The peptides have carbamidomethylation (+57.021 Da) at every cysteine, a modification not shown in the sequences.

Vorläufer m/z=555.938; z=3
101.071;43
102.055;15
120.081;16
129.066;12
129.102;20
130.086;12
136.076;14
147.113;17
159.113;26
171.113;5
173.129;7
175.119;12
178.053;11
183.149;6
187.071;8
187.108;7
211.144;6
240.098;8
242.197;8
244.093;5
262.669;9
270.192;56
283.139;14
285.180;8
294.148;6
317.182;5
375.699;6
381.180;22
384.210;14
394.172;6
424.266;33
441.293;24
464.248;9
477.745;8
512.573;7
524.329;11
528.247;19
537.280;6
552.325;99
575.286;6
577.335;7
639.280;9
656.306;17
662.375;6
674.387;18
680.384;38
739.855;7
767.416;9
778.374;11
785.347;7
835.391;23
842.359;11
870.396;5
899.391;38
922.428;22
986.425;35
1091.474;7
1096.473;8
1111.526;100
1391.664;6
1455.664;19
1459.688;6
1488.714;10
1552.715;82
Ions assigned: 147.113 y1 +K, 294.148 y2 +M[Oxidation], 381.180 y3 +S, 528.247 y4 +F, 656.306 y5 +Q, 785.347 y6 +E, 899.391 y8 +GG, 986.425 y9 +S, 270.192 b2 +RL, 424.266 b4 +PG, 552.325 b5 +Q, 680.384 b6 +Q, 767.416 b7 +S, 384.210 b7++, 129.102 y1-H2O, 130.086 y1-NH3, 317.182 y3-CH4SO, 464.248 y4-CH4SO, 639.280 y5-NH3, 778.374 y7-CH4SO, 835.391 y8-CH4SO, 922.428 y9-CH4SO, 1096.473 y10-H2O, 175.119 b3-H2O++, 662.375 b6-H2O, 375.699 b7-NH3++, 242.197 a2, 524.329 a5, 183.149 internal LP-CO, 187.071 internal GE, 211.144 internal LP, 244.093 internal GGE, 283.139 internal PGQ, 101.071 Q immonium, 102.055 E immonium, 120.081 F immonium
Match: RLPGQQSGGEQFSM[Oxidation]K [99%]
PTMs: oxidation on M14 | Calculated monoisotopic mass: 1664.7941 Da | Cleavages seen: 11 of 14 | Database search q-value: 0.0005 | Residues whose order the peaks leave open: R1-L2, P3-G4

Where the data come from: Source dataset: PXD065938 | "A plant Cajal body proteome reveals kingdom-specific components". The sample was sourced from Nicotiana benthamiana. Experimental condition: material: leaf nuclear fractions and isolated Cajal bodies; extract: fluorescence-activated sorted nuclei and particles, crosslink reversed; method: label-free, Orbitrap Exploris 480, top20 HCD; pooled peak list. Proteins were proteolysed with trypsin. Fragments with a clear isotope pattern were recalculated as singly charged ions.